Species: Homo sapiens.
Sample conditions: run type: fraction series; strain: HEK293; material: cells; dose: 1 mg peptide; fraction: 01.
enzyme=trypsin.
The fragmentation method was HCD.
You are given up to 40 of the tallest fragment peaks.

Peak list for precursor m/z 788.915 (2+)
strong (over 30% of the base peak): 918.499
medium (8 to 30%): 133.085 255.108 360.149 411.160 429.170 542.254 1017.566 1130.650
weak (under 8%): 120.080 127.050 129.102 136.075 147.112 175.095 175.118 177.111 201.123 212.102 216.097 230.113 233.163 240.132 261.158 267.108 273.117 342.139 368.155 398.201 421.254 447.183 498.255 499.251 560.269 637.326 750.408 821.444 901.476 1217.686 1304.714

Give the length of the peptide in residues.
The peptide has 14 residues.

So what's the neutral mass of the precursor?
1575.815 Da [(m/z − 1.00728) × 2].

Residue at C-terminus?
Arginine, written R.

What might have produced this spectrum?
(carb)-TQSSLVPALTDFVR [0.99]

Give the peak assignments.
120.080 imm. F
175.118 y1
201.123 SL internal
216.097 QS internal
255.108 b2-H2O
273.117 b2
342.139 b3-H2O
360.149 b3
421.254 y3
429.170 b4-H2O
447.183 b4
498.255 PALTD internal
542.254 b5-H2O
560.269 b5
637.326 y5
750.408 y6
821.444 y7
901.476 y8-NH3
918.499 y8
1017.566 y9
1130.650 y10
1217.686 y11
1304.714 y12

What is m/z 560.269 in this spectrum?
Ion: b5. m/z: 560.269. Corresponds to the first 5 residues (TQSSL), charge 1+.